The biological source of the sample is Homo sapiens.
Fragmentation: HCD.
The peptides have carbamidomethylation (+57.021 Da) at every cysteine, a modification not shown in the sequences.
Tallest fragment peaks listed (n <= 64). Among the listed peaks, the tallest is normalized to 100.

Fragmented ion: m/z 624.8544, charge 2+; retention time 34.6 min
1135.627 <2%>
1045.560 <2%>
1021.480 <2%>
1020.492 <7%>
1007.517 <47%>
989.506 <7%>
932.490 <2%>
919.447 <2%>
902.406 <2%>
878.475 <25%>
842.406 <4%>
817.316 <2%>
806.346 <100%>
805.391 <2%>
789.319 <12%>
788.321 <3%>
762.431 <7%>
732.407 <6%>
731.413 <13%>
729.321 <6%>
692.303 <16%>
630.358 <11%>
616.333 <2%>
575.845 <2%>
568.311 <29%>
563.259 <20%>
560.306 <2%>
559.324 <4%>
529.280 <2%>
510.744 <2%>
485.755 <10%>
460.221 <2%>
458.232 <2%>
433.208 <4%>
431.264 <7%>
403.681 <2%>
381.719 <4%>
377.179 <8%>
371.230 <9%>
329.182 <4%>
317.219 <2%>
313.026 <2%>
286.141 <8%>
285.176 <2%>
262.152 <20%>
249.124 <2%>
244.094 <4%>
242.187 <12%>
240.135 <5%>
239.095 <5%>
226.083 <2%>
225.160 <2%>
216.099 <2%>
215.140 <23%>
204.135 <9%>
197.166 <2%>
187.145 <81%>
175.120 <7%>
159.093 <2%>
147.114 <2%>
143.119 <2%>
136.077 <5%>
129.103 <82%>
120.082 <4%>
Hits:
1) IKEFTAQNLGK, 99%
PTMs: none
Formula: C56H93N15O17
Protein's organism: Homo sapiens
Precursor neutral mass: 1247.694 Da
Residues whose order the peaks leave open: none
Identified fragments: 129.103 (y1-H2O), 1007.517 (y9), 568.311 (y10^2), 878.475 (y8), 731.413 (y7), 242.187 (b2), 630.358 (y6), 204.135 (y2), 371.230 (b3), 989.506 (y9-H2O), 431.264 (y4), 120.082 (Imm-F), 559.324 (y5), 147.114 (y1), 616.333 (parent-NH3^2), 458.232 (b8-NH3^2), 317.219 (y3), 932.490 (b8), 225.160 (b2-NH3), 1135.627 (y10), 1045.560 (b9)